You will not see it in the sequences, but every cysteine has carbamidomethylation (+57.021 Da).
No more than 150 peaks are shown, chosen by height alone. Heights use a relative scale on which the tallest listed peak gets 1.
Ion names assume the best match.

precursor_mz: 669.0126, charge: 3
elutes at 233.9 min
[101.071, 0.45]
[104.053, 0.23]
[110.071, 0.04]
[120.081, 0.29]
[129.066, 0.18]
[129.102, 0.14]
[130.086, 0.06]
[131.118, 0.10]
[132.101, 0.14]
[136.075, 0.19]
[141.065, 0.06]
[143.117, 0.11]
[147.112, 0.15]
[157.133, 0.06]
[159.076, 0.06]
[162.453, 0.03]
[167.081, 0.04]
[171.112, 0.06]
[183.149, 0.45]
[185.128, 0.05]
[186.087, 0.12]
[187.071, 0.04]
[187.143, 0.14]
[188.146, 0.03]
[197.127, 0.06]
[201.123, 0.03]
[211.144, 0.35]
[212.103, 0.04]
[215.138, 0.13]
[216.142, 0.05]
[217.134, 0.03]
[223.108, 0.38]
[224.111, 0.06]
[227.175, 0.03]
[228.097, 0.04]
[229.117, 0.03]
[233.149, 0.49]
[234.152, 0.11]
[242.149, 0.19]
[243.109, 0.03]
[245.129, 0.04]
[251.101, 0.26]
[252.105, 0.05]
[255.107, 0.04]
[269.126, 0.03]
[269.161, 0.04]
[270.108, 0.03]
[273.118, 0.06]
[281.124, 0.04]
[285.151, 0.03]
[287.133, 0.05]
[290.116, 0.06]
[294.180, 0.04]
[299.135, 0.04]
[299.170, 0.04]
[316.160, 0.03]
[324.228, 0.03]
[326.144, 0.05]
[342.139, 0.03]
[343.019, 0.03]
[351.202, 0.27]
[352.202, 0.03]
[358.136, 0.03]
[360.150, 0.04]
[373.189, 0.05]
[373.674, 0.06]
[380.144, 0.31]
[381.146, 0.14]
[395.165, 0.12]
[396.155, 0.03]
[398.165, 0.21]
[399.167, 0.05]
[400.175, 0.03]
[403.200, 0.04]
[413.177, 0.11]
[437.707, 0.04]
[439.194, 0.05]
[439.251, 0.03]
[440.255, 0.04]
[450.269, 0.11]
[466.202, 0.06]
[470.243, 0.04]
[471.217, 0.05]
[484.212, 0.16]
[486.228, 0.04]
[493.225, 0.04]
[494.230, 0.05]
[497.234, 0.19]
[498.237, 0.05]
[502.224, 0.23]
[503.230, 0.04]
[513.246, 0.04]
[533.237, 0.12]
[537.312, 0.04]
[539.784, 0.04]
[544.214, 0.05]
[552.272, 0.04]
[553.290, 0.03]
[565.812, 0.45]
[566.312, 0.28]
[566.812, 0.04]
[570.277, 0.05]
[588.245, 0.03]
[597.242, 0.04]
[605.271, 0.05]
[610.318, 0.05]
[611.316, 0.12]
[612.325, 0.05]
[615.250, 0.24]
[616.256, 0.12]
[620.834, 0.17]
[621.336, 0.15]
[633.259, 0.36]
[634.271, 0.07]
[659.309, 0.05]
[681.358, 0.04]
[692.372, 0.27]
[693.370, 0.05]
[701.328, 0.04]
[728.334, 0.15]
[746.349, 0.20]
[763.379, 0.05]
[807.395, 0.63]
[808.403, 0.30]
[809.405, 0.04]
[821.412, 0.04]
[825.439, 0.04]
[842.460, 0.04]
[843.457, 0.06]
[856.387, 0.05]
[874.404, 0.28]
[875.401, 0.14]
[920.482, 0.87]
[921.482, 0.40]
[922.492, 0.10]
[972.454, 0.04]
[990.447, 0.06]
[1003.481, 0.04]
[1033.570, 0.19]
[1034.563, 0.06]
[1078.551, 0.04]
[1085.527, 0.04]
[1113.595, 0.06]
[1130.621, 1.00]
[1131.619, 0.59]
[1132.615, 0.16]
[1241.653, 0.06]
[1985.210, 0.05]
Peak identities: 101.071 a2, 104.053 M immonium, 120.081 F immonium, 129.066 b2, 129.102 y1-18, 130.086 y1-17, 141.065 internal-SA-18, 147.112 y1, 159.076 internal-SA, 183.149 internal-PL-28, 186.087 b3, 201.123 internal-LD-28, 211.144 internal-PL, 217.134 internal-ML-28, 227.175 internal-LL, 229.117 internal-LD, 242.149 internal-LQ, 243.109 internal-NQ, 245.129 internal-ML, 255.107 b4-18, 273.118 b4, 290.116 internal-SAM, 294.180 y2, 324.228 internal-PLL, 326.144 b5-18, 351.202 y3, 352.202 y3 13C, 358.136 internal-DNQ, 373.189 internal-MLQ, 403.200 internal-SAML, 413.177 b6-18, 439.251 internal-PLLD, 450.269 y4, 470.243 internal-MLQP, 471.217 internal-LDNQ, 484.212 b7-18, 502.224 b7, 503.230 b7 13C, 565.812 y10^2, 566.312 y10^2 13C, 566.812 y10^2 13C2, 605.271 a8, 615.250 b8-18, 616.256 b8-18 13C, 620.834 y11-18^2, 621.336 y11-18^2 13C, 633.259 b8, 681.358 internal-PLLDNQ, 692.372 y6, 693.370 y6 13C, 728.334 b9-18, 746.349 b9, 807.395 y7, 808.403 y7 13C, 809.405 y7 13C2, 856.387 b10-18, 874.404 b10, 875.401 b10 13C, 920.482 y8, 921.482 y8 13C, 922.492 y8 13C2, 1033.570 y9, 1113.595 y10-17, 1130.621 y10, 1131.619 y10 13C, 1132.615 y10 13C2, 1241.653 y11-17
Peptide: AGGSASAMLQPLLDNQVGFK with an M+1 precursor
Estimated confidence: 0.90
Molecular formula: C87H142N24O28S | Theoretical neutral mass: 2003.0146 Da | Intensity explained: 66% | Protein match: Proteasome subunit beta type-1 (PSMB1, P20618) | Organism: Homo sapiens | Order not fixed by the main ion series: A1-G2, A5-A7, N15-Q16

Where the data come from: In terms of species, the sample is from Homo sapiens. Recorded for this sample: fraction: 03. For digestion, trypsin was used. Fragment ions were generated by HCD.